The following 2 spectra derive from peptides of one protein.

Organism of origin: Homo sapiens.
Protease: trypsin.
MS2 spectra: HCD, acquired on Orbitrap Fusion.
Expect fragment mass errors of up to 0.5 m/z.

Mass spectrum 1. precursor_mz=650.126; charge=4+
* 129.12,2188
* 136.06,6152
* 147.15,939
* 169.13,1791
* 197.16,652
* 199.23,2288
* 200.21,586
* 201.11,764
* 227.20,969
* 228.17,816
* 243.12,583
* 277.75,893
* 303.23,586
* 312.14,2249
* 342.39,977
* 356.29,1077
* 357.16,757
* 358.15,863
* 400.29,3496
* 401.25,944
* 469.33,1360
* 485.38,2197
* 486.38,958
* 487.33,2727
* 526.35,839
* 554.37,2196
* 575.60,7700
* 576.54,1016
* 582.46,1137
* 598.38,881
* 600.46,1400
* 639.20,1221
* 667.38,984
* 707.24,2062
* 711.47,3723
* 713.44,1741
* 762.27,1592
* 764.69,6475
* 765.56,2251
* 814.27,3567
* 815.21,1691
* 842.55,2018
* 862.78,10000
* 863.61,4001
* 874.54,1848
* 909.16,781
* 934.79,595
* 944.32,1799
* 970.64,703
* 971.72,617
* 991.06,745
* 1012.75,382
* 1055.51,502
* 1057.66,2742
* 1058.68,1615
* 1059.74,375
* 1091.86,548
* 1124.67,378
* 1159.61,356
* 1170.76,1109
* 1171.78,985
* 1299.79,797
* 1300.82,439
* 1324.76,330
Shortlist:
#1 LIKNIEYPVDLEISKELLSPGVK: 0.99
Ion assignments:
mz,ion
129.12,y(1)-H2O
136.06,immonium Y
147.15,y(1)
199.23,a(2)
201.11,y(4)++
227.20,b(2)
303.23,y(3)
356.29,b(6)++
400.29,y(4)
401.25,y(4) 13C
469.33,b(4)
487.33,y(5)
575.60,y(16)+++
582.46,b(5)
600.46,y(6)
707.24,y(13)++
711.47,b(6)
713.44,y(7)
764.69,y(14)++
814.27,y(15)++
842.55,y(8)
862.78,y(16)++
874.54,b(7)
944.32,y(17)++
970.64,y(9)
1057.66,y(10)
1058.68,y(10) 13C
1170.76,y(11)
1171.78,y(11) 13C
1299.79,y(12)
1300.82,y(12) 13C

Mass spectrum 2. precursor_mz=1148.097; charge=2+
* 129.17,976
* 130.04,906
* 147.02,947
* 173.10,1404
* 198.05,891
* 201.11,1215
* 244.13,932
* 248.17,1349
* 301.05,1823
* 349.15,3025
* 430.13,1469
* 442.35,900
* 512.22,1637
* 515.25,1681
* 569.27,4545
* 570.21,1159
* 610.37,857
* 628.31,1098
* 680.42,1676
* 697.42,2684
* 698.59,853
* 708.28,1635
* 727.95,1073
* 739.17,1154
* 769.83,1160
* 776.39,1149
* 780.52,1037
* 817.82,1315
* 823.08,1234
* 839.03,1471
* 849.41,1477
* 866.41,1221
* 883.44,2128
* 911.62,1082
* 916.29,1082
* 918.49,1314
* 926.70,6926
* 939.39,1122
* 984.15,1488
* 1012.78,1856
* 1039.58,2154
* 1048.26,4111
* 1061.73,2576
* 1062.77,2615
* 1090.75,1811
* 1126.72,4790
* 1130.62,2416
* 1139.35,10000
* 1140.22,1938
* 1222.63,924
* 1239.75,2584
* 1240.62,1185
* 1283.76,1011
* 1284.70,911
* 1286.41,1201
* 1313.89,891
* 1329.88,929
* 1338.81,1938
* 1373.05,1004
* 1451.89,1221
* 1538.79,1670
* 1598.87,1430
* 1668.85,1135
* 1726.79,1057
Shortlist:
#1 TVQDALESLVARESVQGYTTK: 0.99
Ion assignments:
mz,ion
129.17,y(1)-H2O
147.02,y(1)
173.10,a(2)
201.11,b(2)
248.17,y(2)
301.05,a(3)
349.15,y(3)
512.22,y(4)
515.25,b(5)
569.27,y(5)
570.21,y(5) 13C
610.37,b(6)-H2O
628.31,b(6)
697.42,y(6)
698.59,y(6) 13C
769.83,y(14)++
866.41,y(8)-NH3
883.44,y(8)
926.70,y(17)++
939.39,b(9)-H2O
984.15,y(18)++
1039.58,b(10)-NH3
1048.26,y(19)++
1139.35,prec-H2O++
1222.63,y(11)-NH3
1239.75,y(11)
1240.62,y(11) 13C
1283.76,b(12)
1284.70,b(12) 13C
1338.81,y(12)
1451.89,y(13)
1538.79,y(14)
1598.87,b(15)
1726.79,b(16)

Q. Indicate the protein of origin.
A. Ubiquitin carboxyl-terminal hydrolase 10 (USP10, Q14694).

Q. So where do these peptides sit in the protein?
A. TVQDALESLVARESVQGYTTK (642-662), LIKNIEYPVDLEISKELLSPGVK (700-722).

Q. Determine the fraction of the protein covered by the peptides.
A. 6% of the sequence (44 out of 798 residues).